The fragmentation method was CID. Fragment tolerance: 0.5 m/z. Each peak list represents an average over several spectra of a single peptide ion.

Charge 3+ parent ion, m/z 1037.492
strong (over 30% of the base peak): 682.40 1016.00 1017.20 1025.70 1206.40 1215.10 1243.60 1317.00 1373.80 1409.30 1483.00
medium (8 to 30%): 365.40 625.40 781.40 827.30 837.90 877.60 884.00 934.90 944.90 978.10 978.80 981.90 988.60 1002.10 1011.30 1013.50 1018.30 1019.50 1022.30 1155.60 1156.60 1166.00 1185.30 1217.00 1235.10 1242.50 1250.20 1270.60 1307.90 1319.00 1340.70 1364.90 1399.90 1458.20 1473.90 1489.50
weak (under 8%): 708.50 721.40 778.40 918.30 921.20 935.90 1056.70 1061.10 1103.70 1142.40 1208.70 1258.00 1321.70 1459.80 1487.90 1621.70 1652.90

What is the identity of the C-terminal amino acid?
Lysine, written K.

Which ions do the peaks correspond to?
| m/z | ion |
|---|---|
| 625.40 | y5 |
| 682.40 | y6 +G |
| 781.40 | y7 +V |
| 1155.60 | y10 +NPY |
| 1242.50 | y11 +S |
| 1621.70 | y14 +YTD |
| 1250.20 | y22 2+ |
| 1307.90 | y23 2+ +D |
| 921.20 | y24 3+ +F |
| 1206.40 | b10 |
| 1652.90 | b14 |
| 827.30 | b14 2+ |
| 877.60 | b15 2+ +T |
| 934.90 | b16 2+ +D |
| 978.80 | b17 2+ +S |
| 1166.00 | b20 2+ +NPY |
| 1215.10 | b21 2+ +V |
| 1243.60 | b22 2+ +G |
| 1317.00 | b23 2+ +F |
| 1373.80 | b24 2+ +L |
| 1409.30 | b25 2+ +A |
| 1483.00 | b26 2+ +F |
| 1340.70 | y12-NH3 |
| 837.90 | y15-H2O 2+ |
| 1156.60 | b20-H2O 2+ |

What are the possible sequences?
#1 DAYFDPHVTC[+57.0215]IVAYTDSNPYVGFLAFK - very strong, 99%

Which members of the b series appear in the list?
b10, b14, b15, b16, b17, b20, b21, b22, b23, b24, b25 and b26.

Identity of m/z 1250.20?
It is y22 2+ at m/z 1250.20: the last 22 residues (PHVTCIVAYTDSNPYVGFLAFK), charge 2+.